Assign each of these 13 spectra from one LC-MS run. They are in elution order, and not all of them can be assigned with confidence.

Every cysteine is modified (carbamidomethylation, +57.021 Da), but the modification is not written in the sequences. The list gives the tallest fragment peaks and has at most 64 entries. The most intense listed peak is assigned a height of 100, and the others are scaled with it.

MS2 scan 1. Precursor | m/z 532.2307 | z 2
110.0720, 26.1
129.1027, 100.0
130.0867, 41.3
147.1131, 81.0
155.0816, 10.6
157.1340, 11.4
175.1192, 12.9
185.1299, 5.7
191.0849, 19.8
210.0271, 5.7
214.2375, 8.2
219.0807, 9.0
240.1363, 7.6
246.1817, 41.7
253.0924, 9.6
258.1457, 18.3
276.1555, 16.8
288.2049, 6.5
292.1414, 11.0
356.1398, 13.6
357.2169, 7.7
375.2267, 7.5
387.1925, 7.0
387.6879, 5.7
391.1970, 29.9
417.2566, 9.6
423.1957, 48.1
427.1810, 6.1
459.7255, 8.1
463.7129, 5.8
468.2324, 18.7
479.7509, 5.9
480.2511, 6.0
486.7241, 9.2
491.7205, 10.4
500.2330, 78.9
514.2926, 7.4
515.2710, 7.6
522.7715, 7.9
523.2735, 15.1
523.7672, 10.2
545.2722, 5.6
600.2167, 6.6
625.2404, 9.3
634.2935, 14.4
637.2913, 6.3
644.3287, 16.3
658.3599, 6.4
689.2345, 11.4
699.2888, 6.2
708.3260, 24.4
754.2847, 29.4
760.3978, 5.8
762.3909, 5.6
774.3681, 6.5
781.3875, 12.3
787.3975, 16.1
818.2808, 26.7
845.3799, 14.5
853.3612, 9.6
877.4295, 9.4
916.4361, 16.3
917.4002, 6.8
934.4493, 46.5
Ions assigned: 129.1027 = y_1-H2O; 147.1131 = y_1; 500.2330 = p-CH4SO++; 423.1957 = y_7++; 246.1817 = y_2; 130.0867 = y_1-NH3; 391.1970 = y_7-CH4SO++; 754.2847 = b_7-CH4SO; 818.2808 = b_7; 110.0720 = imm H; 708.3260 = y_6; 191.0849 = a_2; 916.4361 = y_8; 644.3287 = y_6-CH4SO; 845.3799 = y_7; 356.1398 = b_3; 781.3875 = y_7-CH4SO; 689.2345 = b_6; 292.1414 = b_3-CH4SO; 155.0816 = b_2-CH4SO; 625.2404 = b_6-CH4SO; 219.0807 = b_2; 357.2169 = y_3-H2O; 375.2267 = y_3; 637.2913 = y_5; 427.1810 = b_4
Proposed peptide: M[Oxidation]AHAM[Oxidation]DEVK
Match confidence: almost certain, 99%
Other possibilities: none
Modifications: oxidation on M1 and oxidation on M5 | Share of listed intensity explained: 65% | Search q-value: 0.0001
Looks chimeric with: KGGGSGTLEEK, charge 2, m/z 531.77; its peaks: 276.1555 = y_2; 545.2722 = b_7; 787.3975 = b_9; 877.4295 = y_9; 934.4493 = y_10

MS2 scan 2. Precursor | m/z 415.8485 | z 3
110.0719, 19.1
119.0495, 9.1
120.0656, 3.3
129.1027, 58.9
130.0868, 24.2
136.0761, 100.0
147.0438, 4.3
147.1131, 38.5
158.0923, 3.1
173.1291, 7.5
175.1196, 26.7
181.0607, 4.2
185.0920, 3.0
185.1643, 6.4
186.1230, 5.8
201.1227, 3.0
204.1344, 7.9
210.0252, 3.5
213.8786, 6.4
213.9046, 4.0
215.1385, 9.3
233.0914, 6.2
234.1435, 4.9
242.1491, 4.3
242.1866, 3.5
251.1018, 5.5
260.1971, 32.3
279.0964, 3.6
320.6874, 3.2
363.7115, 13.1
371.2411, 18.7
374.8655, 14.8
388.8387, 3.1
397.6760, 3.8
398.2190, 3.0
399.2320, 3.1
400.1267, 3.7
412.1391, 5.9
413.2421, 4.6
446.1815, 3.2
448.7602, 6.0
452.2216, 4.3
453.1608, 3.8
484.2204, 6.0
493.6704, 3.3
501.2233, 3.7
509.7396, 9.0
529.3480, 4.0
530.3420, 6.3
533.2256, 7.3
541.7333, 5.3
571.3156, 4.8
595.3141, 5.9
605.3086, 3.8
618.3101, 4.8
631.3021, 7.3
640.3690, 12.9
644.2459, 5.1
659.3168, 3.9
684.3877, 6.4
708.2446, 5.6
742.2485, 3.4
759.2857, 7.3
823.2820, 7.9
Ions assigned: 136.0761 = imm Y; 129.1027 = y_1-H2O; 147.1131 = y_1; 260.1971 = y_2; 130.0868 = y_1-NH3; 110.0719 = imm H; 509.7396 = y_9-CH4SO++; 533.2256 = y_9-NH3++; 484.2204 = y_8++; 595.3141 = y_5-CH4SO; 251.1018 = a_2; 541.7333 = y_9++; 452.2216 = y_8-CH4SO++; 659.3168 = y_5; 400.1267 = int. HM[Oxidation]D; 279.0964 = b_2; 242.1866 = y_2-H2O; 493.6704 = b_8++
Proposed peptide: YDGNHHM[Oxidation]DIK
Match confidence: almost certain, 98%
Other possibilities: none
Modifications: oxidation on M7 | Share of listed intensity explained: 53% | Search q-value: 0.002

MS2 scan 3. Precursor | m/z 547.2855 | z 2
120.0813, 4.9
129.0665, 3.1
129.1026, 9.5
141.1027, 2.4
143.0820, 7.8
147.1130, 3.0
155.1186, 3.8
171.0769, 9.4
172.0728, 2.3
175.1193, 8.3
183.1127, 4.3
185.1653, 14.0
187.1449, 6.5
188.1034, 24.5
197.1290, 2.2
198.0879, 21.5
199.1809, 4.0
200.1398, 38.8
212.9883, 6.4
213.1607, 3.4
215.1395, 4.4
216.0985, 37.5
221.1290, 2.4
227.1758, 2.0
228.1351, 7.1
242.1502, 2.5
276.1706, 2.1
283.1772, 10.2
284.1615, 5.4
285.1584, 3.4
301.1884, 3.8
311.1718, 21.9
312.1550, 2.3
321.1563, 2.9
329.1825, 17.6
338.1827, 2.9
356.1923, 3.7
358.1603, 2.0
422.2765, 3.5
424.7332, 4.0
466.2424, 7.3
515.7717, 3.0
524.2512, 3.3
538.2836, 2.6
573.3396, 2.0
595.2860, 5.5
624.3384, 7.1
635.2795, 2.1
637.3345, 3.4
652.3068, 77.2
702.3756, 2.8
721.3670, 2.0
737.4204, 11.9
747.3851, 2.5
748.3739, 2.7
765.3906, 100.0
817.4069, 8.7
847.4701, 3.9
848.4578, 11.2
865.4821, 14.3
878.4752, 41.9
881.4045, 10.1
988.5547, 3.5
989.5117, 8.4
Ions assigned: 765.3906 = y_6; 652.3068 = y_5; 878.4752 = y_7; 216.0985 = b_2; 188.1034 = a_2; 311.1718 = b_3-H2O; 198.0879 = b_2-H2O; 329.1825 = b_3; 175.1193 = y_1; 466.2424 = y_3; 187.1449 = int. TI-CO; 595.2860 = y_4; 215.1395 = int. TI; 199.1809 = int. IL-CO; 301.1884 = a_3; 321.1563 = y_2-NH3; 338.1827 = y_2; 538.2836 = p-H2O++; 747.3851 = y_6-H2O; 312.1550 = b_3-NH3; 197.1290 = int. TI-H2O; 635.2795 = y_5-NH3; 227.1758 = int. IL
Proposed peptide: NTILGEQYR
Match confidence: almost certain, 99%
Other possibilities: none
Modifications: none | Share of listed intensity explained: 61% | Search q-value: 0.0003

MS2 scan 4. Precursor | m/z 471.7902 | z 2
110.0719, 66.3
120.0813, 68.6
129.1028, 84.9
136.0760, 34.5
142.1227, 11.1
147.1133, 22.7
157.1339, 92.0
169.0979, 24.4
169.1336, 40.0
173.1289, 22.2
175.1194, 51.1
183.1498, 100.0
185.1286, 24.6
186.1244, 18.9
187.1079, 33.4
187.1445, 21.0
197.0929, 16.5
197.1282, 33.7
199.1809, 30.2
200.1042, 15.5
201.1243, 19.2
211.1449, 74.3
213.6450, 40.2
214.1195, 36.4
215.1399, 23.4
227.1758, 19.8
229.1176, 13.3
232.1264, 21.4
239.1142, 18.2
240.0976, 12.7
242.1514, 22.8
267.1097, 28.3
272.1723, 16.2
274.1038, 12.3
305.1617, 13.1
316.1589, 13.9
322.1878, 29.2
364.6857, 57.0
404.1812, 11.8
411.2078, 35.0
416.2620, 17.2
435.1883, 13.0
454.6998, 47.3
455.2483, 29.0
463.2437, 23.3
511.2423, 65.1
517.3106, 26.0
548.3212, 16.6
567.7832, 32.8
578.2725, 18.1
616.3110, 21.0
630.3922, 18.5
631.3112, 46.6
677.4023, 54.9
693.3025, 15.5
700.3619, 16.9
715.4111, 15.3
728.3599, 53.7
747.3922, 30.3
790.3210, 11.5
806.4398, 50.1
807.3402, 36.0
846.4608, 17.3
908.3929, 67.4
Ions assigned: 175.1194 = y_1; 517.3106 = y_5; 630.3922 = y_6; 416.2620 = y_4; 200.1042 = b_3
Proposed peptide: GAALITAVAR
Match confidence: highly likely, 90%
Other possibilities: none
Modifications: none | Share of listed intensity explained: 6% | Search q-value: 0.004

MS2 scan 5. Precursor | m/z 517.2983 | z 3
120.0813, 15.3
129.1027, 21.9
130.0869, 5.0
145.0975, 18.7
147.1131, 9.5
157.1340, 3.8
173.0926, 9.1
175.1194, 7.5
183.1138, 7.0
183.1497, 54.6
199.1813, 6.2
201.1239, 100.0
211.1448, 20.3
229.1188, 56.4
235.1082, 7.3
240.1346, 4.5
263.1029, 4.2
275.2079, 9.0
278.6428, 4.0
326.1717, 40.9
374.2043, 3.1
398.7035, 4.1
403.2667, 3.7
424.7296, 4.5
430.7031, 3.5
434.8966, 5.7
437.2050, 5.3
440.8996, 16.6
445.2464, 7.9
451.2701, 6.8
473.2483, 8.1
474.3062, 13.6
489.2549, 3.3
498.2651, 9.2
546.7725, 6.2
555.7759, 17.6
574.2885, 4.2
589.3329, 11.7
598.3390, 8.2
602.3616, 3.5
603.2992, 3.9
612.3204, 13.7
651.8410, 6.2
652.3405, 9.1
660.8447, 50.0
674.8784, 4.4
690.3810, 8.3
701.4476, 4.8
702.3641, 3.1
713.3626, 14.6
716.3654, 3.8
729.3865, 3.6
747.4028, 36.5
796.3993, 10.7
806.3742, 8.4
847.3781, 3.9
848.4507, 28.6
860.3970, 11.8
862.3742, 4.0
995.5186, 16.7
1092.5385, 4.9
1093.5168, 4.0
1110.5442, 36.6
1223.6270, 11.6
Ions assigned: 175.1194 = y_1; 674.8784 = y_13-NH3++; 157.1340 = a_2; 602.3616 = y_6
Proposed peptide: LAQASQHLVVLTGGR
Match confidence: about even, 55%
Other possibilities: another sequence or form (about even, 45%)
Looks chimeric with: VEPLDFTGTDAQKK, charge 3, m/z 516.94; its peaks: 147.1131 = y_1; 229.1188 = b_2; 275.2079 = y_2; 326.1717 = b_3; 403.2667 = y_3; 474.3062 = y_4; 589.3329 = y_5; 690.3810 = y_6; 747.4028 = y_7; 848.4507 = y_8; 995.5186 = y_9; 1110.5442 = y_10; 1223.6270 = y_11

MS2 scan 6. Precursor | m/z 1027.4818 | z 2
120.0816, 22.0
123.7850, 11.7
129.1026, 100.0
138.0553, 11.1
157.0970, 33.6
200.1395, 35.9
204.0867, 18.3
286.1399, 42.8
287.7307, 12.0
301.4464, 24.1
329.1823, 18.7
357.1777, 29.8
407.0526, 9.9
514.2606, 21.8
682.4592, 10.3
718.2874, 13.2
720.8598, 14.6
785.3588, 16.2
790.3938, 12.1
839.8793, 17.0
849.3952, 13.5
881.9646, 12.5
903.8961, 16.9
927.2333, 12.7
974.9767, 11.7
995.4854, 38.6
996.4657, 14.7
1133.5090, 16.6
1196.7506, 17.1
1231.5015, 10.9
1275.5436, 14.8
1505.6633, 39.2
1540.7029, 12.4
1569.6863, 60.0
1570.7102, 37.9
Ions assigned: 129.1026 = a_2; 1569.6863 = y_13; 286.1399 = b_3; 995.4854 = p-CH4SO++; 200.1395 = int. AK; 157.0970 = b_2; 357.1777 = b_4; 120.0816 = imm F; 514.2606 = y_4; 329.1823 = a_4; 903.8961 = b_16++; 785.3588 = y_13++; 849.3952 = y_14++; 1540.7029 = b_14
Proposed peptide: GVEAKPGM[Oxidation]SFEDYIHETK
Match confidence: highly likely, 90%
Other possibilities: none
Modifications: oxidation on M8 | Share of listed intensity explained: 57% | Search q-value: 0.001

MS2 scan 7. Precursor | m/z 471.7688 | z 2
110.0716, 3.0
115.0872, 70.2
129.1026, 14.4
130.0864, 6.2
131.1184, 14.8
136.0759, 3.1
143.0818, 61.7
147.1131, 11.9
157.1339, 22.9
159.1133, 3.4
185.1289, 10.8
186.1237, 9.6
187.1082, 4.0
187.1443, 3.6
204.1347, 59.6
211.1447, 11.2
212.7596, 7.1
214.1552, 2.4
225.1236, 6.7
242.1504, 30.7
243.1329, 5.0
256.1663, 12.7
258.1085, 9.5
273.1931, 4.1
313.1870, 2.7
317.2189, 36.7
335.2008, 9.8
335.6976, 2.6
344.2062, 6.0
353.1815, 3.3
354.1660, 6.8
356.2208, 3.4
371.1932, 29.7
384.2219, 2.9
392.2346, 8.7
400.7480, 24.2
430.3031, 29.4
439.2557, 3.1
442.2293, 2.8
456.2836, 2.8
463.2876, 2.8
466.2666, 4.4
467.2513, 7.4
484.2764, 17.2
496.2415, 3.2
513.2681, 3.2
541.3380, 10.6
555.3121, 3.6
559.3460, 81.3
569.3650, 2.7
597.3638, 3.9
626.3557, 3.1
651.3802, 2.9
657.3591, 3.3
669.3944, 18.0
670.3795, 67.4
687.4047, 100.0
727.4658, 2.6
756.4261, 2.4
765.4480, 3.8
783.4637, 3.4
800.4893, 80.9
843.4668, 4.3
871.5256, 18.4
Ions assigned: 129.1026 = y_1-H2O; 147.1131 = y_1; 130.0864 = y_1-NH3; 843.4668 = y_7; 187.1082 = b_2; 159.1133 = a_2; 657.3591 = y_5; 136.0759 = imm Y; 756.4261 = y_6
Proposed peptide: VSVYFLSK
Match confidence: highly likely, 90%
Other possibilities: none
Modifications: none | Share of listed intensity explained: 5% | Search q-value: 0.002

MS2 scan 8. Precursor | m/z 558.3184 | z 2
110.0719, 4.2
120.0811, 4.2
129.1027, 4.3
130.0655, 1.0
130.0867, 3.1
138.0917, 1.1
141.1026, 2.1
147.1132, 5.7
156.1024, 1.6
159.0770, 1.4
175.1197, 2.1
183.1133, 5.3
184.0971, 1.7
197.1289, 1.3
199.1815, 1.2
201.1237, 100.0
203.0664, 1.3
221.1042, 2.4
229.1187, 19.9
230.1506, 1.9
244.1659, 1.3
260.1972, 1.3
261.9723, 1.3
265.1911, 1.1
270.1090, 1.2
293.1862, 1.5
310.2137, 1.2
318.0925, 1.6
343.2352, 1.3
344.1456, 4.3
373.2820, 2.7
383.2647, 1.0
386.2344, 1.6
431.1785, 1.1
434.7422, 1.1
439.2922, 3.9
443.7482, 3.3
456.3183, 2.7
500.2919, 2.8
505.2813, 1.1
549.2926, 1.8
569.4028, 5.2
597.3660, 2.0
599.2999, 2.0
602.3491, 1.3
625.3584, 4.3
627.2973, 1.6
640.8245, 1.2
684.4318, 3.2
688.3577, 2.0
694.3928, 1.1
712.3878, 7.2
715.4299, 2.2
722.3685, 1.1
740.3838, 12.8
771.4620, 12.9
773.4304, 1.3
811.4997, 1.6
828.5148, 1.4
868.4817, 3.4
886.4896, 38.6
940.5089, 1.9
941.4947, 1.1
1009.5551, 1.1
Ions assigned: 147.1132 = y_1; 129.1027 = y_1-H2O; 130.0867 = y_1-NH3; 715.4299 = y_6; 811.4997 = y_7-NH3; 159.0770 = b_2; 828.5148 = y_7; 602.3491 = y_5; 270.1090 = b_3-H2O
Proposed peptide: ASELLQVIDK
Match confidence: highly likely, 90%
Other possibilities: none
Modifications: none | Share of listed intensity explained: 7% | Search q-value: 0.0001

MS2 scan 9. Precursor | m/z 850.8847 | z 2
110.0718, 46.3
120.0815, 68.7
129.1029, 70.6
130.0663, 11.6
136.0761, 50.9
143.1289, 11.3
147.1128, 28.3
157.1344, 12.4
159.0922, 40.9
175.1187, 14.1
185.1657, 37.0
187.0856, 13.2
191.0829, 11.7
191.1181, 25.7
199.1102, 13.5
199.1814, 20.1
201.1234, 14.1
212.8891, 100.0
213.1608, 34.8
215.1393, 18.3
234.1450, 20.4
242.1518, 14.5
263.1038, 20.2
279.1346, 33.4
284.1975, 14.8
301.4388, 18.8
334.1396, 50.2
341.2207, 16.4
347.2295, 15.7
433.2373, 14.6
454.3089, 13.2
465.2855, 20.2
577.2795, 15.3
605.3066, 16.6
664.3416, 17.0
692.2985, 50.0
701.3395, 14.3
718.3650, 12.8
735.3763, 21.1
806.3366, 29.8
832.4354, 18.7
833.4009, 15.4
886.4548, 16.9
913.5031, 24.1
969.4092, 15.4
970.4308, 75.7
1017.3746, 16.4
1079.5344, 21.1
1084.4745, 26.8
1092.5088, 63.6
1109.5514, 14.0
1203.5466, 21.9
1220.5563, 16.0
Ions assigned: 129.1029 = y_1-H2O; 120.0815 = imm F; 1092.5088 = y_9; 136.0761 = imm Y; 334.1396 = b_3; 147.1128 = y_1; 191.1181 = a_2; 234.1450 = y_2; 1220.5563 = y_10; 347.2295 = y_3
Proposed peptide: AFDFQGTCTYYLSK
Match confidence: highly likely, 90%
Other possibilities: none
Modifications: only the fixed ones | Share of listed intensity explained: 29% | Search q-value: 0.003

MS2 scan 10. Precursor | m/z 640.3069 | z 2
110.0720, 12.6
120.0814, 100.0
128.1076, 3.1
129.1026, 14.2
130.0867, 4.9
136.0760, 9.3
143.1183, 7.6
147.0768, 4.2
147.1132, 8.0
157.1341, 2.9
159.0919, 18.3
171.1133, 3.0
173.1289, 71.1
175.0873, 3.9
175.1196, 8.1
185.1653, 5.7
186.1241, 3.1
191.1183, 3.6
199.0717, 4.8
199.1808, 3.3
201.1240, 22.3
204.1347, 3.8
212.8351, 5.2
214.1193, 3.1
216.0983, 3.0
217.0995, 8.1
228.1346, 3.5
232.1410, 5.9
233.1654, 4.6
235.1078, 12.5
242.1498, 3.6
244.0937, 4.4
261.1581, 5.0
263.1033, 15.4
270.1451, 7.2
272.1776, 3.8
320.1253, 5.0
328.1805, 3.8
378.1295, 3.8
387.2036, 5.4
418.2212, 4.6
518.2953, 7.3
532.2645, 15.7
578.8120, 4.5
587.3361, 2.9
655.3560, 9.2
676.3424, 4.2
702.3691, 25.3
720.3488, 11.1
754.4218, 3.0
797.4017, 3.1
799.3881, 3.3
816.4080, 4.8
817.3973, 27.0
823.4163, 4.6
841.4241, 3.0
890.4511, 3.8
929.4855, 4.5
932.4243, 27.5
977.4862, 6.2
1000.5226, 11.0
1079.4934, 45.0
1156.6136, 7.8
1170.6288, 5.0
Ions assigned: 120.0814 = imm F; 173.1289 = a_2; 1079.4934 = y_9; 932.4243 = y_8; 817.3973 = y_7; 702.3691 = y_6; 201.1240 = b_2; 159.0919 = imm W; 532.2645 = y_4; 263.1033 = int. FD; 235.1078 = int. FD-CO; 175.1196 = y_1; 143.1183 = int. GI-CO; 232.1410 = y_2; 261.1581 = int. IF; 418.2212 = y_3; 233.1654 = int. IF-CO; 378.1295 = int. FDD; 228.1346 = int. IN; 799.3881 = y_7-H2O; 171.1133 = int. GI
Proposed peptide: SIFDDGINWGR
Match confidence: almost certain, 99%
Other possibilities: none
Modifications: none | Share of listed intensity explained: 65% | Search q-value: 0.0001

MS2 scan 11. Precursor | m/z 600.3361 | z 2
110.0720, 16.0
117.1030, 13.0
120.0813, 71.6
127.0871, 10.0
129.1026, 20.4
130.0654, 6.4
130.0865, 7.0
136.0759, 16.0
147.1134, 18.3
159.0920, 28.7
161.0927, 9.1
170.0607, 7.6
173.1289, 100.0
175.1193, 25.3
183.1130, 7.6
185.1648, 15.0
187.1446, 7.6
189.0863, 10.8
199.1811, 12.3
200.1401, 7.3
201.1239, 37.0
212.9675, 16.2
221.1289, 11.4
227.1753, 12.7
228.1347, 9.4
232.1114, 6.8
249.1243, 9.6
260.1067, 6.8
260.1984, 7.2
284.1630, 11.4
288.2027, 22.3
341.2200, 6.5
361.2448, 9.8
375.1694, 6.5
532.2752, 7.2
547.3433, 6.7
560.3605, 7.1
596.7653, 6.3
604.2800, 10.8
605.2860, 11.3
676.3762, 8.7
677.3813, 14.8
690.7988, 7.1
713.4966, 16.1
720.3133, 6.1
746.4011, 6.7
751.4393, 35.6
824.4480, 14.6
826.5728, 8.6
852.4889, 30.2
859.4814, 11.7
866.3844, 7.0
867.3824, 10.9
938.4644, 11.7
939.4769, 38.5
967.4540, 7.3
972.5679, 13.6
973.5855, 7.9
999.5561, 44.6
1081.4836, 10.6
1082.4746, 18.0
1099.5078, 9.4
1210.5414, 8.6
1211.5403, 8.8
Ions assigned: 173.1289 = a_2; 120.0813 = imm F; 999.5561 = y_9; 201.1239 = b_2; 751.4393 = y_7; 852.4889 = y_8; 129.1026 = y_1-H2O; 147.1134 = y_1; 677.3813 = y_6-NH3; 361.2448 = y_3; 183.1130 = b_2-H2O; 260.1984 = y_2; 130.0865 = y_1-NH3; 547.3433 = y_5
Proposed peptide: SIFTGFSVTIK
Match confidence: almost certain, 99%
Other possibilities: none
Modifications: none | Share of listed intensity explained: 41% | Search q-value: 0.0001

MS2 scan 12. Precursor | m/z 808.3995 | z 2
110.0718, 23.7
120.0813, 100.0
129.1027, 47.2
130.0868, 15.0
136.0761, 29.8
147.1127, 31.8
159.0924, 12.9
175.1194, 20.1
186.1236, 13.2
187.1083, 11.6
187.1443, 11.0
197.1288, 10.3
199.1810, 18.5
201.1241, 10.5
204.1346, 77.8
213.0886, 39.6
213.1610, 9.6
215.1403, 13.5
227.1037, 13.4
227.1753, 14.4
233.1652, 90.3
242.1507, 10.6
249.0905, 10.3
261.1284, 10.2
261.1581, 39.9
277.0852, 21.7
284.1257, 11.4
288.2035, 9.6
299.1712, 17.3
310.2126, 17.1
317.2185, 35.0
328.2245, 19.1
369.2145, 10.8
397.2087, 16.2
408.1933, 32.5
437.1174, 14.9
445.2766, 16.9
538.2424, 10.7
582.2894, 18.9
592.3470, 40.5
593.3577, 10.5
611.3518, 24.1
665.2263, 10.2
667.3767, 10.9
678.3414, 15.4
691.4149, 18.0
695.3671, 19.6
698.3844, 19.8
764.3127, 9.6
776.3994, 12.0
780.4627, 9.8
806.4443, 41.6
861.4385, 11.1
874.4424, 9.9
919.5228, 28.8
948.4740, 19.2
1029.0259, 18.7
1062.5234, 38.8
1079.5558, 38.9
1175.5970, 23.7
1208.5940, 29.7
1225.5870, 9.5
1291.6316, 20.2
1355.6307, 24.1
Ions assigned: 120.0813 = imm F; 233.1652 = a_2; 204.1346 = y_2; 129.1027 = y_1-H2O; 806.4443 = y_7; 592.3470 = y_5; 261.1581 = b_2; 1079.5558 = y_9; 1062.5234 = y_9-NH3; 317.2185 = y_3; 408.1933 = b_3; 147.1127 = y_1; 1208.5940 = y_10; 919.5228 = y_8; 1355.6307 = y_11; 277.0852 = int. M[Oxidation]E; 1291.6316 = y_11-CH4SO; 691.4149 = y_6; 299.1712 = int. QIG; 445.2766 = y_4; 130.0868 = y_1-NH3; 437.1174 = int. M[Oxidation]EC; 186.1236 = y_2-H2O; 776.3994 = p-CH4SO++; 187.1083 = y_2-NH3; 242.1507 = int. QI; 249.0905 = int. M[Oxidation]E-CO; 261.1284 = int. IM[Oxidation]
Proposed peptide: FIM[Oxidation]ECLDVFQIGK
Match confidence: almost certain, 99%
Other possibilities: none
Modifications: oxidation on M3 | Share of listed intensity explained: 61% | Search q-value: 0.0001

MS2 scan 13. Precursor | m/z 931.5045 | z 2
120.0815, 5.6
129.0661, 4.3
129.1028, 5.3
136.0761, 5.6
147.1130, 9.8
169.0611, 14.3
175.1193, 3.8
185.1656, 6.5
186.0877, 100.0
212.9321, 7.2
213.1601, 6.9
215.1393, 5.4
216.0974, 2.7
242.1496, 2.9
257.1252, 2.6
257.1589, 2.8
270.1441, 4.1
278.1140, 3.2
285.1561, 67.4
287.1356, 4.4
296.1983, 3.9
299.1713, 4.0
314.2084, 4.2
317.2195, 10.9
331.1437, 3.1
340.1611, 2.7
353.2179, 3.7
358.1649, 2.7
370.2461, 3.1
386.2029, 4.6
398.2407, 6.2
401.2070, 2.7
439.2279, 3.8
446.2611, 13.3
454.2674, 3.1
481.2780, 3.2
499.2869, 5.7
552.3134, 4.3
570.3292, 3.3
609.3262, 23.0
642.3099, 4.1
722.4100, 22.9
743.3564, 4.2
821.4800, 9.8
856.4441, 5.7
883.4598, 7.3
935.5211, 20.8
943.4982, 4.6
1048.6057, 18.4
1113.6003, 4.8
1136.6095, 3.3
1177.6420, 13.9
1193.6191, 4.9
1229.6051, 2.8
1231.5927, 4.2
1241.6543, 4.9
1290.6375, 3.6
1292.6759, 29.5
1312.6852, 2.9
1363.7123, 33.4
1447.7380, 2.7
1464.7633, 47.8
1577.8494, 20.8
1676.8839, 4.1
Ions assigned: 186.0877 = b_2; 285.1561 = b_3; 1464.7633 = y_13; 1363.7123 = y_12; 1292.6759 = y_11; 609.3262 = y_5; 722.4100 = y_6; 935.5211 = y_8; 1577.8494 = y_14; 1048.6057 = y_9; 169.0611 = b_2-NH3; 1177.6420 = y_10; 446.2611 = y_4; 317.2195 = y_3; 147.1130 = y_1; 821.4800 = y_7; 213.1601 = int. VL; 185.1656 = int. VL-CO; 398.2407 = b_4; 499.2869 = b_5; 136.0761 = imm Y; 215.1393 = int. LT; 129.1028 = y_1-H2O; 552.3134 = b_6-H2O; 314.2084 = int. VLT; 296.1983 = int. VLT-H2O; 570.3292 = b_6; 481.2780 = b_5-H2O; 370.2461 = a_4; 257.1589 = a_3; 401.2070 = int. LTAD; 1447.7380 = y_13-NH3
Proposed peptide: GQVLTADELNVLYEGIK
Match confidence: highly likely, 90%
Other possibilities: none
Modifications: none | Share of listed intensity explained: 80% | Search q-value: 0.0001

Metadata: Species sampled: Danio rerio. Sample details: material: gastrointestinal tract. Protein cleavage by trypsin. The spectra come from Q Exactive HF, and fragmentation was by HCD.